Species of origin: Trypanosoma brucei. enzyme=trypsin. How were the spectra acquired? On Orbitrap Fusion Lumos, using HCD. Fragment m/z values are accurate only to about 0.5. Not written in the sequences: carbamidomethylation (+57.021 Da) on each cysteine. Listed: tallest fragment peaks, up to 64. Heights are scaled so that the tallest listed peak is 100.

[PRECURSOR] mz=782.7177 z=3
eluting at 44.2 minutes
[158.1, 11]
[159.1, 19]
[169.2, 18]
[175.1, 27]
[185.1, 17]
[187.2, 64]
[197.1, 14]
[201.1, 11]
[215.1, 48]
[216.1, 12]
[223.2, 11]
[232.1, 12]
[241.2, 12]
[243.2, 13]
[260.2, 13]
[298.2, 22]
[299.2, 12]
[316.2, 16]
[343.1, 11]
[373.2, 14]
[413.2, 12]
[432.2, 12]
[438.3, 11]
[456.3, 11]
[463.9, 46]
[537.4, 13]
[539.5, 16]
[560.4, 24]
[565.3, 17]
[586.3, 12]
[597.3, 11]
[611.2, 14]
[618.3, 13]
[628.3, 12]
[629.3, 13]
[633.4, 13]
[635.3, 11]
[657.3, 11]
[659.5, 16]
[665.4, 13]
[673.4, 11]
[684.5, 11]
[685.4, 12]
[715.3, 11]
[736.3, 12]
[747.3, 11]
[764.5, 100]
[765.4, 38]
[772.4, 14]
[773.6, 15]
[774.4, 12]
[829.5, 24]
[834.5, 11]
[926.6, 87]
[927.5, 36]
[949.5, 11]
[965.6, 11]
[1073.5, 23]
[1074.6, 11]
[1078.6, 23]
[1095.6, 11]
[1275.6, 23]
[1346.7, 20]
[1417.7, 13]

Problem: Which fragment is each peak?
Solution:
* 175.1 = y1 +R
* 413.2 = y3 +TH
* 628.3 = y5 +NT
* 715.3 = y6 +S
* 772.4 = y7 +G
* 829.5 = y8 +G
* 926.6 = y9 +P
* 463.9 = y9 2+
* 1073.5 = y10 +F
* 537.4 = y10 2+
* 1275.6 = y12 +SD
* 1346.7 = y13 +A
* 1417.7 = y14 +A
* 215.1 = b2 +TL
* 316.2 = b3 +T
* 158.1 = y1-NH3
* 197.1 = b2-H2O
* 298.2 = b3-H2O
* 187.2 = a2
* 927.5 = y9 iso1
* 1074.6 = y10 iso1

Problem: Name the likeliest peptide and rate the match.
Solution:
1. TLTPVTSASAAASDFPGGSNTTHR [0.99]

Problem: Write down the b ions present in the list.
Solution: b2 and b3.